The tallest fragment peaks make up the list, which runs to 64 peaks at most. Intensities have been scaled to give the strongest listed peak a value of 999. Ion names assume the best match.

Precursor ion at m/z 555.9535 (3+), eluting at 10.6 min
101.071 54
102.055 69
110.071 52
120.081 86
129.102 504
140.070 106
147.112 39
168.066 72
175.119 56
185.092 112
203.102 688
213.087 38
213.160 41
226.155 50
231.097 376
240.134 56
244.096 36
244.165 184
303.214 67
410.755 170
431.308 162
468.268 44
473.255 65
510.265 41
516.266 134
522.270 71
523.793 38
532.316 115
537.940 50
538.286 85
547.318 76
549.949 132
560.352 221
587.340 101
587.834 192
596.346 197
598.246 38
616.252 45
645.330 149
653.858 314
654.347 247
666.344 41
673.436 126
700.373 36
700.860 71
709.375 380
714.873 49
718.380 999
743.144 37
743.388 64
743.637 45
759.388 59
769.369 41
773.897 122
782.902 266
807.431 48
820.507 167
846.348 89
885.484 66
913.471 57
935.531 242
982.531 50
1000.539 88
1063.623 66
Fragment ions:
147.112: y1 +K
303.214: y2 +R
431.308: y3 +K
560.352: y4 +E
673.436: y5 +L
820.507: y6 +F
410.755: y6^2
935.531: y7 +D
468.268: y7^2
1063.623: y8 +K
532.316: y8^2
596.346: y9^2 +Q
653.858: y10^2 +D
718.380: y11^2 +E
782.902: y12^2 +E
522.270: y12^3
231.097: b2 +TE
846.348: b7
129.102: y1-H2O
587.340: y9-H2O^2
587.834: y9-NH3^2
709.375: y11-H2O^2
773.897: y12-H2O^2
213.087: b2-H2O
203.102: a2
549.949: precursor-H2O^3
101.071: Imm-Q
102.055: Imm-E
120.081: Imm-F
Match: TEEDQKDFLEKRK [0.99]
Precursor mass error: +1.0 ppm; Explained intensity: 71%; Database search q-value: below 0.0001; Protein: HlyD family efflux transporter periplasmic adaptor subunit (Amuc_0694, B2UPZ6); Position in protein: 122-134; Species: Akkermansia muciniphila; Measured neutral mass: 1664.839 Da; Residues whose order the peaks leave open: none

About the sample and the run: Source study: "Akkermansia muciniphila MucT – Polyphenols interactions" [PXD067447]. This one is from Akkermansia muciniphila ATCC BAA-835. Experimental condition: strain: MucT (ATCC BAA-835); material: cells; medium: basal medium; treatment: vehicle control; time: 21 h. Proteolysis was carried out with trypsin. How were the spectra acquired? On Orbitrap Exploris 480, using HCD.